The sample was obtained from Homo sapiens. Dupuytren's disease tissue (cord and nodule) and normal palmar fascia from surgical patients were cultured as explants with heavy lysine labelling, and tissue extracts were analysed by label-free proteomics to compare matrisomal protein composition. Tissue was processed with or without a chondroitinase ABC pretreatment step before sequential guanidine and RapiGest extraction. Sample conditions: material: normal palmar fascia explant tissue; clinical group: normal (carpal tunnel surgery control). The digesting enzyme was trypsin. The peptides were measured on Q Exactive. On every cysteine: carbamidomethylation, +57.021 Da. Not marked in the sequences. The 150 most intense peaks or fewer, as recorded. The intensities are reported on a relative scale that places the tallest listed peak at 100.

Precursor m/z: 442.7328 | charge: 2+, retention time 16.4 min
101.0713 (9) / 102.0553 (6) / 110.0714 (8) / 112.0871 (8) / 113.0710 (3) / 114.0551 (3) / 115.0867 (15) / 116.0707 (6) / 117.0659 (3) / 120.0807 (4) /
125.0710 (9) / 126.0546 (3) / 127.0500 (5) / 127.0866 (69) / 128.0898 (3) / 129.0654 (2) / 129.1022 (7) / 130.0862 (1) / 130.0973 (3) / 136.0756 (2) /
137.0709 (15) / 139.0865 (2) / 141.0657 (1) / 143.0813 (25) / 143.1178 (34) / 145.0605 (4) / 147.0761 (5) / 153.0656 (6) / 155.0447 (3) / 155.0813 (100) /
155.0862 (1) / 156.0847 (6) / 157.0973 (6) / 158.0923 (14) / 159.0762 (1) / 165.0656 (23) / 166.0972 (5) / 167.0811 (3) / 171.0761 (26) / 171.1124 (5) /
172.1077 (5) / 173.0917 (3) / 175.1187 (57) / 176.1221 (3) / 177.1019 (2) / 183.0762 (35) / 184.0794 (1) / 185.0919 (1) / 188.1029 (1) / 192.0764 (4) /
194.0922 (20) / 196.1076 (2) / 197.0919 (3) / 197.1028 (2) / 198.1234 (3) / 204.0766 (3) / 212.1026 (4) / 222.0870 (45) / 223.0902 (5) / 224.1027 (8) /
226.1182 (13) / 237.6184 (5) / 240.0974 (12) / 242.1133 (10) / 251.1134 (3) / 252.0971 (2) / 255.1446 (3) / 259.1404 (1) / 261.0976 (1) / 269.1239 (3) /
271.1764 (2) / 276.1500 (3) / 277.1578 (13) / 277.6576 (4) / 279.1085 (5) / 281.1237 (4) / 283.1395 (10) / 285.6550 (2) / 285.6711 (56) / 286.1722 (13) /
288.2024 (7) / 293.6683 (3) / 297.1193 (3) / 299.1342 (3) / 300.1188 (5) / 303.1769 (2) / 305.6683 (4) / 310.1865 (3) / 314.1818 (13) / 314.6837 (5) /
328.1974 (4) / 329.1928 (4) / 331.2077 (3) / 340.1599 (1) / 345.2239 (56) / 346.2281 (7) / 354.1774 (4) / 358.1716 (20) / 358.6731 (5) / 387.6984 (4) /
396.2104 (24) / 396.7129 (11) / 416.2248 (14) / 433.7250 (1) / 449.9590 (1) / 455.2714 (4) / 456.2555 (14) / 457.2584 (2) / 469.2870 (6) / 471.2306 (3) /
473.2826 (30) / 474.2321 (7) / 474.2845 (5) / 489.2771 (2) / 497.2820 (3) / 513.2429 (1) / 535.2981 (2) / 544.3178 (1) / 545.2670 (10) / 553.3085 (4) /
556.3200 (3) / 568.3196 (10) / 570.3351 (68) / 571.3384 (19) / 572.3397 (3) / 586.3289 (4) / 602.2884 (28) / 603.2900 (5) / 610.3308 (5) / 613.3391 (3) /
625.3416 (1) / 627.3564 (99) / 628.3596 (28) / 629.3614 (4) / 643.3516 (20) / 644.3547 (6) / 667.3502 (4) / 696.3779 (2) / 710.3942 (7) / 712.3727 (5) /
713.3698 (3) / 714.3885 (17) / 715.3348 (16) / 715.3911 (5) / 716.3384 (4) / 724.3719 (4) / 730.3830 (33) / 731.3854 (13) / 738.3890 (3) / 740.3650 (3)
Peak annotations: {"627.3564": "y6", "570.3351": "y5", "175.1187": "y1", "285.6711": "y5^2", "345.2239": "y3", "473.2826": "y4", "628.3596": "y6 iso1", "171.0761": "b2", "143.0813": "a2", "571.3384": "y5 iso1", "714.3885": "y7", "158.0923": "y1-17", "456.2555": "y4-17", "286.1722": "y5^2 iso1", "314.1818": "y6^2", "277.1578": "y5-17^2", "240.0974": "b3-18", "242.1133": "int(SGP)", "283.1395": "int(GPQ)", "101.0713": "imm(Q)", "224.1027": "int(SGP-18)", "112.0871": "imm(R-17)", "288.2024": "y2", "346.2281": "y3 iso1", "153.0656": "b2-18", "715.3911": "y7 iso1", "610.3308": "y6-17", "314.6837": "y6^2 iso1", "474.2845": "y4 iso1", "553.3085": "y5-17", "455.2714": "y4-18", "305.6683": "y6-17^2", "328.1974": "y3-17", "629.3614": "y6 iso2", "277.6576": "y5-17^2 iso1", "297.1193": "b4-18", "176.1221": "y1 iso1", "572.3397": "y5 iso2", "696.3779": "y7-18", "271.1764": "y2-17", "457.2584": "y4-17 iso1", "433.7250": "parent-18^2", "340.1599": "int(GPQG)"}
Ranked matches:
* GP[+15.9949]SGPQGIR (confidence 60%)
* GPSGP[+15.9949]QGIR (confidence 10%)
These differ only in where the modification sits.
Observed mass: 883.451 Da